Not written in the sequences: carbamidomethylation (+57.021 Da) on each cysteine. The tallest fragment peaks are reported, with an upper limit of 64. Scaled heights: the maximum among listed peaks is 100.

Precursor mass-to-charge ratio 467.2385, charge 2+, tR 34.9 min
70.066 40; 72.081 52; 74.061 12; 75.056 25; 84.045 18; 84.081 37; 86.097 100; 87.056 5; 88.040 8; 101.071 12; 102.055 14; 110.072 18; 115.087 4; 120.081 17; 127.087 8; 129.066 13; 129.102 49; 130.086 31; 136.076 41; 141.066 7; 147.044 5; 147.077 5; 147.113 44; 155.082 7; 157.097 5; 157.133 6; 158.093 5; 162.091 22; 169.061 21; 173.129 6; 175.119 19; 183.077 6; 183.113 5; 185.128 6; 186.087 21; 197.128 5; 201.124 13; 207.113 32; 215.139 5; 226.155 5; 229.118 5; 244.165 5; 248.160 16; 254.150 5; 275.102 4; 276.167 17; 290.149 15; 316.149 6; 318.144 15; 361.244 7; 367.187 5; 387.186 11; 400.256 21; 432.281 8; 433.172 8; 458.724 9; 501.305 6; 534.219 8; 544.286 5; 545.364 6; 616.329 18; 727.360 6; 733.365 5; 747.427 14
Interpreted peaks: 147.11 y1 | 400.26 y4 | 501.31 y5 | 616.33 y6 | 318.14 b2 | 433.17 b3 | 534.22 b4 | 129.10 y1-H2O | 130.09 y1-NH3 | 727.36 y7-NH3 | 162.09 a1 | 290.15 a2 | 458.72 precursor-NH3 2+ | 254.15 int(PGV) | 70.07 Imm-P | 72.08 Imm-V | 74.06 Imm-T | 84.05 Imm-Q-NH3 | 84.08 Imm-K-NH3 | 88.04 Imm-D | 101.07 Imm-Q | 136.08 Imm-Y
Candidate: [Delta:H(2)C(2)]-YQDTPGVK
Reliability: strong
Precursor error: +2.2 ppm; Bond coverage: 4 of 7; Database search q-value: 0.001; Protein match: ATP-citrate synthase (ACLY, P53396); Observed mass: 932.462 Da; Residues whose order the peaks leave open: Y1-Q2, P5-V7

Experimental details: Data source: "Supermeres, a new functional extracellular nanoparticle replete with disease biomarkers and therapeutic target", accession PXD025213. The material is from Homo sapiens. Digestion: trypsin. Acquisition details: instrument Q Exactive Plus, fragmentation HCD.